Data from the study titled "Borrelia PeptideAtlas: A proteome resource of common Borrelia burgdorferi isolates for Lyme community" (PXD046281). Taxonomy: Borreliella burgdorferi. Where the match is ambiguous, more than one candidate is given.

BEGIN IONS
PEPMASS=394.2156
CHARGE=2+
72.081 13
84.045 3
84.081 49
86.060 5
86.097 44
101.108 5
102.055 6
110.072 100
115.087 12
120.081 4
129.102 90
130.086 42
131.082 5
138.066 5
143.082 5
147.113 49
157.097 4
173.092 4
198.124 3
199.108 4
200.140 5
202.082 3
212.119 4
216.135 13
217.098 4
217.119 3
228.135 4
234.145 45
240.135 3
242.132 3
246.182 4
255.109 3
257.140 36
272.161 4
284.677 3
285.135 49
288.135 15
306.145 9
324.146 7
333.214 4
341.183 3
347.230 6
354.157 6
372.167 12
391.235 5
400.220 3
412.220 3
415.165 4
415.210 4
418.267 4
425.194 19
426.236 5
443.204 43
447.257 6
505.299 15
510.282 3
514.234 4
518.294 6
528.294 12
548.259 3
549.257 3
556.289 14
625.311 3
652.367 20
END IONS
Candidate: [Acetyl]-NIGNISK
Estimated confidence: highly likely, 90%
Chemical formula: C33H58N10O12
Calculated monoisotopic mass: 786.4236 Da
Precursor mass error: -8.8 ppm
Share of listed intensity explained: 40%
Precursor neutral mass: 786.417 Da
Fragment assignments:
84.081,imm K-NH3
86.097,imm L/I
101.108,imm K
129.102,y1-H2O+
130.086,y1-NH3+
147.113,y1+
216.135,y2-H2O+
217.119,y2-NH3+
234.145,y2+
347.230,y3+
518.294,y5+